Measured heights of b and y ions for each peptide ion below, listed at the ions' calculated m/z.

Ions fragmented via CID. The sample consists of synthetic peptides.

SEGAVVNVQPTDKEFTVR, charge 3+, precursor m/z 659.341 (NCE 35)
217.082	5	b2
274.187	5	y2
345.140	5	b4
444.209	8	b5
522.303	2	y4
543.277	4	b6
546.788	11	y9++
610.817	4	y10++
651.346	2	y5
717.373	22	y12++
756.389	2	b8
766.907	70	y13++
816.441	43	y14++
851.960	6	y15++
880.471	100	y16++
884.447	2	b9
1092.568	1	y9

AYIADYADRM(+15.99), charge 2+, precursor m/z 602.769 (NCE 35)
235.108	33	b2
322.154	9	y2
348.192	40	b3
393.658	2	y6++
419.229	23	b4
429.177	2	y7++
437.181	32	y3
485.719	64	y8++
508.218	41	y4
520.246	8	b9++
534.256	24	b5
567.250	16	y9++
671.282	42	y5
697.319	26	b6
768.356	18	b7
786.309	82	y6
857.346	100	y7
883.383	10	b8
970.430	44	y8
1039.484	37	b9

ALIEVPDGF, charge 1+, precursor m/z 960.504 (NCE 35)
298.213	2	b3
427.255	12	b4
435.187	100	y4
526.324	59	b5
534.256	15	y5
623.376	3	b6
663.298	8	y6
738.403	4	b7
776.383	4	y7
795.425	16	b8

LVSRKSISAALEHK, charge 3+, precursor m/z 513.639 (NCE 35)
147.113	2	y1
213.160	12	b2
228.650	5	b4++
284.172	16	y2
292.698	2	b5++
299.171	5	y5++
334.690	2	y6++
336.214	14	b6++
378.206	14	y7++
392.756	14	b7++
413.214	12	y3
434.748	7	y8++
436.272	7	b8++
456.293	21	b4
471.790	14	b9++
478.264	12	y9++
507.309	79	b10++
526.298	19	y4
542.311	7	y10++
563.851	14	b11++
584.388	47	b5
597.336	40	y5
620.362	16	y11++
628.372	67	b12++
663.878	79	y12++
668.373	26	y6
671.420	14	b6
696.902	100	b13++
713.412	28	y13++
755.405	33	y7
784.504	12	b7
868.489	2	y8
871.536	2	b8

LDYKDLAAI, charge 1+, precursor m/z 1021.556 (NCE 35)
392.182	2	b3
502.287	2	y5
520.277	7	b4
630.382	3	y6
635.304	12	b5
748.388	28	b6
793.445	40	y7
819.425	67	b7
890.462	100	b8
908.472	4	y8

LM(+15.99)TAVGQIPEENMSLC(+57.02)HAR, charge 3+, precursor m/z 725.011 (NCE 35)
246.156	1	y2
261.127	6	b2
272.126	1	y4++
328.668	1	y5++
362.174	2	b3
372.185	1	y6++
383.215	2	y3
433.212	4	b4
494.726	2	y8++
532.280	6	b5
543.246	4	y4
559.247	3	y9++
589.301	2	b6
623.769	1	y10++
656.330	6	y5
672.295	38	y11++
717.360	3	b7
728.837	2	y12++
743.362	5	y6
792.867	4	y13++
821.377	72	y14++
830.444	16	b8
870.911	46	y15++
874.402	6	y7
906.430	24	y16++
956.954	100	y17++
964.439	15	b17++
988.445	4	y8
1030.472	4	y18++
1343.583	5	y11

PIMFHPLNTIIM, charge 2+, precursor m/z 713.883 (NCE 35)
211.144	2	b2
263.142	15	y2
342.185	3	b3
376.226	1	y3
475.749	5	b8++
477.274	2	y4
489.253	1	b4
526.273	32	b9++
582.815	100	b10++
591.317	2	y5
608.815	1	y10++
626.312	26	b5
639.357	98	b11++
665.357	5	y11++
704.401	6	y6
801.454	11	y7
836.449	5	b7
938.513	3	y8
950.492	8	b8
1051.539	9	b9
1085.581	2	y9
1164.623	69	b10
1216.622	6	y10
1277.708	5	b11

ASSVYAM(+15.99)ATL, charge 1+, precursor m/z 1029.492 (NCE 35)
451.222	8	y4
522.259	20	y5
579.277	5	b6
685.323	49	y6
726.313	25	b7
784.391	11	y7
797.350	64	b8
871.423	11	y8
898.398	100	b9
958.455	21	y9

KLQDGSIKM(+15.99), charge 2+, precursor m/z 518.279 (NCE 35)
166.053	20	y1
242.186	10	b2
243.140	3	b4++
276.147	3	y5++
294.148	19	y2
370.245	6	b3
371.708	1	b7++
397.689	3	y7++
407.232	5	y3
435.756	1	b8++
454.231	15	y8++
485.272	100	b4
494.264	5	y4
542.293	3	b5
551.286	66	y5
629.325	9	b6
666.313	18	y6
742.409	48	b7
794.371	16	y7
870.504	52	b8
907.455	25	y8

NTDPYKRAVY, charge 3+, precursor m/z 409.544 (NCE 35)
182.081	13	y1
216.098	11	b2
331.125	4	b3
400.227	16	y6++
448.753	100	y7++
506.267	40	y8++
523.275	9	b9++
556.790	18	y9++
636.383	2	y5

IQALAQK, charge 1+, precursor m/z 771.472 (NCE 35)
242.150	12	b2
275.171	15	y2
313.187	56	b3
346.208	52	y3
426.271	20	b4
459.293	39	y4
497.308	39	b5
530.330	100	y5
625.367	34	b6
658.388	8	y6

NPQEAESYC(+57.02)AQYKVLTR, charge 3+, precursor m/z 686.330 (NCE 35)
276.167	3	y2
340.162	6	b3
389.251	11	y3
390.242	5	y6++
454.272	3	y7++
469.204	17	b4
488.319	12	y4
489.790	8	y8++
540.241	8	b5
569.805	17	y9++
616.414	21	y5
651.337	27	y10++
669.284	42	b6
694.853	29	y11++
756.316	3	b7
759.375	38	y12++
779.477	6	y6
785.336	3	b13++
794.893	73	y13++
834.870	2	b14++
859.414	100	y14++
891.412	3	b15++
907.536	6	y7
923.444	24	y15++
941.936	5	b16++
971.970	3	y16++
978.573	3	y8
1138.604	3	y9

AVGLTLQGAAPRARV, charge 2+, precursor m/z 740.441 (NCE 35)
228.134	8	b3
274.187	5	y2
341.218	11	b4
345.224	6	y3
370.730	8	y7++
399.241	5	y8++
442.266	12	b5
463.270	8	y9++
501.326	6	y4
519.812	12	y10++
555.350	8	b6
570.336	19	y11++
598.378	22	y5
603.851	3	b13++
626.878	14	y12++
655.389	41	y13++
669.415	36	y6
681.902	100	b14++
683.409	16	b7
704.923	20	y14++
797.474	22	y8
811.467	5	b9
882.504	8	b10
925.533	20	y9
979.557	2	b11
1038.617	6	y10
1135.658	11	b12
1139.664	11	y11
1206.695	12	b13